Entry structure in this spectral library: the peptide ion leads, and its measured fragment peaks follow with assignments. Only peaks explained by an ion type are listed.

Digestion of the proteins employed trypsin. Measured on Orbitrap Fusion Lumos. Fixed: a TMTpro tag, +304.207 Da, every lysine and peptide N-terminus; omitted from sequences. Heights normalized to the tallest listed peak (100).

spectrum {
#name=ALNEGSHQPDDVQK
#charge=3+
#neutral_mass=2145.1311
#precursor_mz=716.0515
* 110.071 -- 30 (immonium H)
* 305.214 -- 36 (whole tag)
* 348.256 -- 25 (a1)
* 376.251 -- 77 (b1)
* 451.321 -- 77 (y1)
* 507.273 -- 37 (b7²⁺)
* 571.301 -- 49 (b8²⁺)
* 579.378 -- 30 (y2)
* 678.449 -- 18 (y3)
* 793.472 -- 20 (y4)
* 876.474 -- 52 (b6)
* 1005.553 -- 100 (y6)
}
Confidence in the match: secure